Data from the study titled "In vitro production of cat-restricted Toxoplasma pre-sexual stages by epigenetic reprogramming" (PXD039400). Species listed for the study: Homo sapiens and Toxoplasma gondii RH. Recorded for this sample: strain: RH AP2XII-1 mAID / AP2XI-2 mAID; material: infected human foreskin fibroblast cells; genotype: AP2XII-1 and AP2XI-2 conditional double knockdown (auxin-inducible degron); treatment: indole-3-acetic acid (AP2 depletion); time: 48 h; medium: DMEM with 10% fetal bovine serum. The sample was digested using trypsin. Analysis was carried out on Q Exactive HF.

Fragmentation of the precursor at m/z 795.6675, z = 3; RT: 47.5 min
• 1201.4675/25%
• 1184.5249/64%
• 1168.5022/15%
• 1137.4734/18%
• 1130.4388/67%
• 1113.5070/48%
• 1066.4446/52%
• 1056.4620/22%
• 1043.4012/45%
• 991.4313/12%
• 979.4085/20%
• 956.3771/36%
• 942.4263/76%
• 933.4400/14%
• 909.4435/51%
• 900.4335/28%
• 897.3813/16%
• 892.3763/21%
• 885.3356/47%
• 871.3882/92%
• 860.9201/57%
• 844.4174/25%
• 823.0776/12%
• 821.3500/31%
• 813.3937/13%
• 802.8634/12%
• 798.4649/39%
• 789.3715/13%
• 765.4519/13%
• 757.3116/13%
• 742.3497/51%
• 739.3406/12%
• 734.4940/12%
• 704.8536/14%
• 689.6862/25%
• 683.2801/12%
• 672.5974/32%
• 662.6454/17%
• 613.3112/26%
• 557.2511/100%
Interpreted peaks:
* 683.2801 = y5
* 885.3356 = y7
* 956.3771 = y8
* 1043.4012 = y9
* 1130.4388 = y10
* 1201.4675 = y11
* 613.3112 = b6
* 742.3497 = b7
* 871.3882 = b8
* 942.4263 = b9
* 1056.4620 = b10
* 1113.5070 = b11
* 557.2511 = b11^2
* 1184.5249 = b12
* 892.3763 = y8-CH4SO
* 979.4085 = y9-CH4SO
* 1066.4446 = y10-CH4SO
* 1137.4734 = y11-CH4SO
Suggested sequence: RGNGEVEEANGAASSASDEEM[+15.9949]MK
Assignment confidence: 45%
Alternatives: RGNGEVEEANGAASSASDEEMM[+15.9949]K (45%)
Source protein: Putative lanp (TGRH88_079790, A0A7J6K6M7)
Position in protein: 16-38